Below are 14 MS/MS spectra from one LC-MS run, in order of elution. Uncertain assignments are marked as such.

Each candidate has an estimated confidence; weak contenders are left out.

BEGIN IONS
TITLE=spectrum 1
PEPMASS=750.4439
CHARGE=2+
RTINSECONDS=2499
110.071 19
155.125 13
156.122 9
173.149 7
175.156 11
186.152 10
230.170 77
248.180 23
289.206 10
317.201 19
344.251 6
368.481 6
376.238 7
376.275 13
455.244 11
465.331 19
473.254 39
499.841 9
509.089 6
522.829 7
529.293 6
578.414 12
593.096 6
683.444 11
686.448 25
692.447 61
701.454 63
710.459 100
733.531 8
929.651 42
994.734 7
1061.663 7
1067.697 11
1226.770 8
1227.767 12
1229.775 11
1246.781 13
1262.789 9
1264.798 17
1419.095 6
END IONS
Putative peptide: [TMT6plex]-SSS[Phospho]PVK[TMT6plex]K[TMT6plex]
Posterior probability: 95%
Monoisotopic mass: 1498.8729 Da
Peak identities:
376.28  y_1
733.53  y_2
929.65  y_4
465.33  y_4^2
317.20  b_1
499.84  y_5-H3PO4^2
473.25  b_3-H3PO4
289.21  a_1
376.24  a_2
701.45  precursor-H3PO4^2
230.17  tag ion

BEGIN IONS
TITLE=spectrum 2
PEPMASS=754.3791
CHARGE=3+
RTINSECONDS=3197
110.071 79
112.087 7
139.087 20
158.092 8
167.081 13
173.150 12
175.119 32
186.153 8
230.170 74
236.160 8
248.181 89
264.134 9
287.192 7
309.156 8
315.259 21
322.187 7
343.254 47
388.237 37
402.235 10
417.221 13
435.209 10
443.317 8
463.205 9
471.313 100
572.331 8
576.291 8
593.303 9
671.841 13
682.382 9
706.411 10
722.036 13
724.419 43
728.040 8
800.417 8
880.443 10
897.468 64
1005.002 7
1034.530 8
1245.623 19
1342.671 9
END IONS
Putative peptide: [TMT6plex]-IQPSS[Phospho]PPPNHPNNHLFR
Posterior probability: 65%
Not ruled out: [TMT6plex]-IQPS[Phospho]SPPPNHPNNHLFR, probability 30%
Protein: Serine/threonine-protein kinase SIK3 (SIK3, Q9Y2K2); Residues: 727-743
Peak identities under the best match:
175.12  y_1
322.19  y_2
572.33  y_4
800.42  y_6
897.47  y_7
1034.53  y_8
1245.62  y_10
1342.67  y_11
671.84  y_11^2
343.25  b_1
471.31  b_2
158.09  y_1-NH3
880.44  y_7-NH3
724.42  b_5-H3PO4
315.26  a_1
443.32  a_2
309.16  int PPN
463.21  int NHPN
576.29  int PNNHL
110.07  immonium H
112.09  immonium R-NH3
230.17  tag ion

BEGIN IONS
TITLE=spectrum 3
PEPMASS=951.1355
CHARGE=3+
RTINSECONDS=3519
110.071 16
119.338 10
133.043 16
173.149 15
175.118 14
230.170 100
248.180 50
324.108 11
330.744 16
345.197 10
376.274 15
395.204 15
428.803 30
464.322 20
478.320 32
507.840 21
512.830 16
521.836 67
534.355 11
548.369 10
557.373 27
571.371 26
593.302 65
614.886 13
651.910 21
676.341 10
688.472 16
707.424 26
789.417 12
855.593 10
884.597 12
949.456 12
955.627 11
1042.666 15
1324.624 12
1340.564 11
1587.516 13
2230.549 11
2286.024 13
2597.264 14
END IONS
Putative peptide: [TMT6plex]-TK[TMT6plex]PVASVSGQSSGC[Carbamidomethyl]C[Carbamidomethyl]IT[Phospho]PTGYR
Posterior probability: 99%
Monoisotopic mass: 2850.3811 Da; Protein: Homeodomain-interacting protein kinase 1 (HIPK1, Q86Z02); Residues: 1011-1032
Peak identities:
175.12  y_1
395.20  y_3
593.30  y_5
688.47  b_2
884.60  b_4
955.63  b_5
478.32  b_5^2
1042.67  b_6
521.84  b_6^2
571.37  b_7^2
614.89  b_8^2
707.42  b_10^2
676.34  y_6-H3PO4
789.42  y_7-H3PO4
949.46  y_8-H3PO4
1340.56  y_12-H3PO4
512.83  b_6-H2O^2
133.04  immonium C(cam)
230.17  tag ion

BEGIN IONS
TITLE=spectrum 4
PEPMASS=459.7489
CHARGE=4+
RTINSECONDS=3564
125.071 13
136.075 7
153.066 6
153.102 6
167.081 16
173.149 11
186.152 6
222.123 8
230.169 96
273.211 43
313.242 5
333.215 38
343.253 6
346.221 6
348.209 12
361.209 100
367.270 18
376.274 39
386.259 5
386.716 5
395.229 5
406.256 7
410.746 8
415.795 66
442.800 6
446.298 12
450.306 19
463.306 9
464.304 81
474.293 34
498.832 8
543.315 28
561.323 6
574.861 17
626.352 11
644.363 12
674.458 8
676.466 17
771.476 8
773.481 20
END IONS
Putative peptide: [TMT6plex]-MIST[Phospho]PS[Phospho]PK[TMT6plex]K[TMT6plex]
Posterior probability: 85%
Not ruled out: [TMT6plex]-MIS[Phospho]TPS[Phospho]PK[TMT6plex]K[TMT6plex], probability 15%
Monoisotopic mass: 1834.9638 Da; Protein: Nuclear cap-binding protein subunit 3 (NCBP3, Q53F19); Residues: 410-418
Peak identities under the best match:
376.27  y_1
367.27  y_2^2
415.80  y_3^2
361.21  b_1
474.29  b_2
561.32  b_3
450.31  y_4-H3PO4^2
498.83  y_5-H3PO4^2
543.32  b_3-H2O
644.36  b_4-H3PO4
333.22  a_1
446.30  a_2
230.17  tag ion

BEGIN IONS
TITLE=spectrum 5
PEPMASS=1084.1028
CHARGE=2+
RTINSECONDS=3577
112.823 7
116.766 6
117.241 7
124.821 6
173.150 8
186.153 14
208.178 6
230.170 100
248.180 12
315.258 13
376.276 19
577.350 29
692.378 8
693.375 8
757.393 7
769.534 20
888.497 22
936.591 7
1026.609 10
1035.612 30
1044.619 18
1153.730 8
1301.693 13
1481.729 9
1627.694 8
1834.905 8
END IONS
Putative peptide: [TMT6plex]-IK[TMT6plex]S[Phospho]PESVPVDSNK[TMT6plex]
Posterior probability: 80%
Not ruled out: [TMT6plex]-IK[TMT6plex]SPES[Phospho]VPVDSNK[TMT6plex], probability 10%
Protein: ATPase family AAA domain-containing protein 5 (ATAD5, Q96QE3); Residues: 84-96
Peak identities under the best match:
376.28  y_1
577.35  y_3
692.38  y_4
888.50  y_6
769.53  b_3-H3PO4
315.26  a_1
230.17  tag ion

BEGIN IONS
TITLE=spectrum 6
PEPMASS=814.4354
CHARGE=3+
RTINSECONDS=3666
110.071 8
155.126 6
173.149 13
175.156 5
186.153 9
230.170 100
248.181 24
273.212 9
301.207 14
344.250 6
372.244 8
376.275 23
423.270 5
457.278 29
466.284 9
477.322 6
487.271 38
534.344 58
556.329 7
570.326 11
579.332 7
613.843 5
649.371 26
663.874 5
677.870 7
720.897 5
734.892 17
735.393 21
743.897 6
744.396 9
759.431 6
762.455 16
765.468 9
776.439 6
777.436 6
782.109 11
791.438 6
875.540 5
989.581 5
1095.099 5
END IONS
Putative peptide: [TMT6plex]-AADK[TMT6plex]S[Phospho]PESQNLIDGTK[TMT6plex]
Posterior probability: 90%
Not ruled out: [TMT6plex]-AADK[TMT6plex]SPES[Phospho]QNLIDGTK[TMT6plex], probability 5%
Monoisotopic mass: 2440.2819 Da; Protein: Zinc finger protein 532 (ZNF532, Q9HCE3); Residues: 310-325
Peak identities under the best match:
376.28  y_1
477.32  y_2
534.34  y_3
649.37  y_4
762.46  y_5
875.54  y_6
989.58  y_7
301.21  b_1
372.24  b_2
487.27  b_3
457.28  b_5-H3PO4^2
570.33  b_7-H3PO4^2
613.84  b_8-H3PO4^2
677.87  b_9-H3PO4^2
734.89  b_10-H3PO4^2
791.44  b_11-H3PO4^2
273.21  a_1
344.25  a_2
230.17  tag ion
735.39  b_10-H3PO4^2 13C

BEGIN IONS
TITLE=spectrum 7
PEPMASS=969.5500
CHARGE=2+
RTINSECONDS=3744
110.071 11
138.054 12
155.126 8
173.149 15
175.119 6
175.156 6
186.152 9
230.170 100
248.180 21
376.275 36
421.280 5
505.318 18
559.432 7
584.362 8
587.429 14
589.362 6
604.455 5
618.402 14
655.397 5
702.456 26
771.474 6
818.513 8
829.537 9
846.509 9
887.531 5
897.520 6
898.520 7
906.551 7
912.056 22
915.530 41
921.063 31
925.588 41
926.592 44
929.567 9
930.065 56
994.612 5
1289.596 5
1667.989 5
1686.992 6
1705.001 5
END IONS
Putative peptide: [TMT6plex]-K[TMT6plex]DGSS[Phospho]PPLLEK[TMT6plex]
Posterior probability: 99%
Monoisotopic mass: 1937.0843 Da; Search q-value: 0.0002; Protein: BCL-6 corepressor (BCOR, Q6W2J9); Residues: 419-429
Peak identities:
376.28  y_1
505.32  y_2
618.40  y_3
925.59  y_6
587.43  b_1
702.46  b_2
846.51  b_4
994.61  y_7-H3PO4
915.53  b_5-H3PO4
559.43  a_1
818.51  a_4
421.28  int PPLL
230.17  tag ion
926.59  y_6 13C

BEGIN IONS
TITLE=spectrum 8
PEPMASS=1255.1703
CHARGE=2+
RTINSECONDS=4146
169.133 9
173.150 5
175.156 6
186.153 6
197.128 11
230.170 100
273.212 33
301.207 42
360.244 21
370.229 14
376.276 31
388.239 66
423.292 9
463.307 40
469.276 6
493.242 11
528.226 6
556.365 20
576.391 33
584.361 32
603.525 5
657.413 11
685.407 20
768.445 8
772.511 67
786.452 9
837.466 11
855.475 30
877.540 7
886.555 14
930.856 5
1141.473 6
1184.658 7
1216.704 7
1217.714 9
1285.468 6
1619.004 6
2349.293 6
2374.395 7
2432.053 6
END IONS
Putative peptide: [TMT6plex]-ASPVTTS[Phospho]PTAATTQNPVLSK[TMT6plex]
Posterior probability: 90%
Not ruled out: [TMT6plex]-ASPVTTSPT[Phospho]AATTQNPVLSK[TMT6plex], probability 5%
Monoisotopic mass: 2508.3242 Da; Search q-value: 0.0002; Protein: Ligand-dependent corepressor (LCOR, Q96JN0); Residues: 36-55
Peak identities under the best match:
376.28  y_1
463.31  y_2
576.39  y_3
772.51  y_5
886.56  y_6
1216.70  y_9
301.21  b_1
388.24  b_2
584.36  b_4
685.41  b_5
786.45  b_6
370.23  b_2-H2O
768.45  b_6-H2O
855.48  b_7-H3PO4
273.21  a_1
360.24  a_2
556.37  a_4
657.41  a_5
169.13  int PV-CO
197.13  int PV
230.17  tag ion
1217.71  y_9 13C

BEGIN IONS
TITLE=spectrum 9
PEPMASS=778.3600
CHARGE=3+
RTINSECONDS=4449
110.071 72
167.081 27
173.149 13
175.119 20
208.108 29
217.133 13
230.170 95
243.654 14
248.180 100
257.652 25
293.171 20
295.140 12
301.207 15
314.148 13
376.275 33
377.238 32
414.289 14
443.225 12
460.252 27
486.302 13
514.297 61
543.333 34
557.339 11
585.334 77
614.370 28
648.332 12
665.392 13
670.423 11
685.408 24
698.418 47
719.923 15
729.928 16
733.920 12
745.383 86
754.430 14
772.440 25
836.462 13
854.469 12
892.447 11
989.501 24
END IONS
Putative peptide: [TMT6plex]-FHALSS[Phospho]PQS[Phospho]PFPSTPTSR
Posterior probability: 85%
Not ruled out: [TMT6plex]-FHALS[Phospho]SPQS[Phospho]PFPSTPTSR, probability 15%
Monoisotopic mass: 2332.0493 Da; Protein: Signal-induced proliferation-associated 1-like protein 1 (SIPA1L1, O43166); Residues: 1560-1577
Peak identities under the best match:
175.12  y_1
460.25  y_4
648.33  y_6
745.38  y_7
892.45  y_8
989.50  y_9
377.24  b_1
514.30  b_2
257.65  b_2^2
585.33  b_3
293.17  b_3^2
698.42  b_4
443.23  y_4-NH3
854.47  b_6-H3PO4
486.30  a_2
557.34  a_3
670.42  a_4
110.07  immonium H
230.17  tag ion

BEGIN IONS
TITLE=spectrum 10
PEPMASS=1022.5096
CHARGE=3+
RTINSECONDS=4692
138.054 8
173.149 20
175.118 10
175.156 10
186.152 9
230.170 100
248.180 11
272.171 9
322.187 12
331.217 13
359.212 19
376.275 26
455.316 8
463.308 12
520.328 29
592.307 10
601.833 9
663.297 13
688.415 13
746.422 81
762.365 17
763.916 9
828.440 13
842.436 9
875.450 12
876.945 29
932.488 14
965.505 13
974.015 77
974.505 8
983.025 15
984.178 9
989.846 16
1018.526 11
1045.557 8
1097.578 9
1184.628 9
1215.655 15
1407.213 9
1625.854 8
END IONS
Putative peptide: [TMT6plex]-ESGC[Carbamidomethyl]VLGLRPGAQES[Phospho]PVSWPEGSK[TMT6plex]
Posterior probability: 99%
Monoisotopic mass: 3064.5095 Da; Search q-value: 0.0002; Protein: Coiled-coil domain-containing protein 9B (CCDC9B, Q6ZUT6); Residues: 434-457
Peak identities:
376.28  y_1
463.31  y_2
520.33  y_3
746.42  y_5
1215.66  y_9
359.21  b_1
663.30  b_4
762.37  b_5
875.45  b_6
1045.56  b_8
842.44  b_14^2
1184.63  b_9-NH3
876.95  b_15-H3PO4^2
1018.53  b_18-H3PO4^2
331.22  a_1
989.85  precursor-H3PO4^3
230.17  tag ion

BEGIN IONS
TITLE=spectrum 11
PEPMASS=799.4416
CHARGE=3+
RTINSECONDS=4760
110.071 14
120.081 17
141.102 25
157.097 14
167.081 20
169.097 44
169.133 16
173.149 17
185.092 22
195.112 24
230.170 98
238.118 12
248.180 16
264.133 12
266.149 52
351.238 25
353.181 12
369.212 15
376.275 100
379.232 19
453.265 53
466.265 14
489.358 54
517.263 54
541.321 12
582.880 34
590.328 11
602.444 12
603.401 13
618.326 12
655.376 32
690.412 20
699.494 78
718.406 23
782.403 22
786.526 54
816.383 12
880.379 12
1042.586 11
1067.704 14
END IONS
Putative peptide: [TMT6plex]-M[Oxidation]AS[Phospho]PPAPSPAPPAISPIIK[TMT6plex]
Posterior probability: 99%
Monoisotopic mass: 2395.2992 Da; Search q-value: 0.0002; Protein: Cdc42 effector protein 1 (CDC42EP1, Q00587); Residues: 99-117
Peak identities:
376.28  y_1
489.36  y_2
602.44  y_3
699.49  y_4
786.53  y_5
1067.70  y_8
582.88  y_9^2
880.38  b_6
517.26  b_3-H3PO4
782.40  b_6-H3PO4
816.38  b_6-CH4SO
266.15  int PPA
353.18  int PAPS
369.21  int PAIS
379.23  int PPAI
466.27  int PPAIS
230.17  tag ion

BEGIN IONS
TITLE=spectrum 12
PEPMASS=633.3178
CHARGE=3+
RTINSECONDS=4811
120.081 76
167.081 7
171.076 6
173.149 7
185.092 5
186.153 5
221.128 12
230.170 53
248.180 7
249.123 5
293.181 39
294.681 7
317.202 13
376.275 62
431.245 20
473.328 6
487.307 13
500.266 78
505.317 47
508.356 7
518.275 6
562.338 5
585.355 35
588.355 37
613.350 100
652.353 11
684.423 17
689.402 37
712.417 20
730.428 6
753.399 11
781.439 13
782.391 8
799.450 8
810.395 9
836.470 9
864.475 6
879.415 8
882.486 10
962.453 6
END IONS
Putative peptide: [TMT6plex]-SNS[Phospho]LVSTFTM[Oxidation]EK[TMT6plex]
Posterior probability: 98%
Monoisotopic mass: 1896.9310 Da; Protein: Pleckstrin homology domain-containing family A member 1 (PLEKHA1, Q9HB21); Residues: 330-341
Peak identities:
376.28  y_1
505.32  y_2
652.35  y_3
753.40  y_4
317.20  b_1
431.25  b_2
810.40  b_5
487.31  y_2-H2O
588.36  y_3-CH4SO
689.40  y_4-CH4SO
836.47  y_5-CH4SO
500.27  b_3-H3PO4
613.35  b_4-H3PO4
712.42  b_5-H3PO4
799.45  b_6-H3PO4
879.42  b_6-H2O
221.13  int TF-CO
249.12  int TF
120.08  immonium F
230.17  tag ion

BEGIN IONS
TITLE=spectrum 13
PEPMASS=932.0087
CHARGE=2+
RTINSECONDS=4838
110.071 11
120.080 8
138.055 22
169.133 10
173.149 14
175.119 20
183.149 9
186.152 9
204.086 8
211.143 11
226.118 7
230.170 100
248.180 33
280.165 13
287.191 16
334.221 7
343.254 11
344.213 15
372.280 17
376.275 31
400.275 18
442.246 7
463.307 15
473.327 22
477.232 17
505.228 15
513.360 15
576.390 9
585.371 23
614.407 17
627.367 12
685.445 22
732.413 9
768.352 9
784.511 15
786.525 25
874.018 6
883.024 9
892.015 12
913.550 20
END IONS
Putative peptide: [TMT6plex]-GIITAVEPST[Phospho]PTVLR
Posterior probability: 65%
Not ruled out: [TMT6plex]-GIITAVEPS[Phospho]TPTVLR, probability 25%
Protein: Nuclear receptor corepressor 2 (NCOR2, Q9Y618); Residues: 1882-1896
Peak identities under the best match:
175.12  y_1
585.37  y_5
287.19  b_1
400.28  b_2
513.36  b_3
614.41  b_4
685.45  b_5
784.51  b_6
913.55  b_7
372.28  a_2
883.02  precursor-H3PO4^2
230.17  tag ion

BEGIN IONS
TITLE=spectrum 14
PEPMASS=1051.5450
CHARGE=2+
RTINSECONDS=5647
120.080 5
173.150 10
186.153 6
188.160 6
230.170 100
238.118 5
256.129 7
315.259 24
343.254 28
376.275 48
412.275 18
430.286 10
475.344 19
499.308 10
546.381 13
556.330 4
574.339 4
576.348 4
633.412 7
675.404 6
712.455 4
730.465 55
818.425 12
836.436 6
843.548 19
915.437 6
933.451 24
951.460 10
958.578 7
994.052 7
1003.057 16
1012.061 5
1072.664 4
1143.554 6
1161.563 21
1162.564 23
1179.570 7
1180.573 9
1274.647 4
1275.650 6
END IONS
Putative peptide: [TMT6plex]-LSS[Phospho]GFDDIDLPSAVK[TMT6plex]
Posterior probability: 85%
Not ruled out: [TMT6plex]-LS[Phospho]SGFDDIDLPSAVK[TMT6plex], probability 15%
Monoisotopic mass: 2101.0750 Da; Protein: Plakophilin-3 (PKP3, Q9Y446); Residues: 312-326
Peak identities under the best match:
376.28  y_1
475.34  y_2
546.38  y_3
633.41  y_4
730.47  y_5
843.55  y_6
958.58  y_7
343.25  b_1
430.29  b_2
712.46  y_5-H2O
412.28  b_2-H2O
499.31  b_3-H3PO4
556.33  b_4-H3PO4
818.43  b_6-H3PO4
933.45  b_7-H3PO4
1161.56  b_9-H3PO4
1274.65  b_10-H3PO4
315.26  a_1
238.12  int PSA-H2O
256.13  int PSA
120.08  immonium F
230.17  tag ion
1162.56  b_9-H3PO4 13C
1275.65  b_10-H3PO4 13C

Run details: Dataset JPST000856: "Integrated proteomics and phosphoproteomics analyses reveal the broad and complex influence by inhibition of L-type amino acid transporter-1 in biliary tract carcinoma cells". Organism: Homo sapiens. Sample conditions: strain: HuCCT1; material: biliary tract cancer cells; extract: IMAC phosphopeptide enrichment. Digestion protease: trypsin. Recorded on Q Exactive.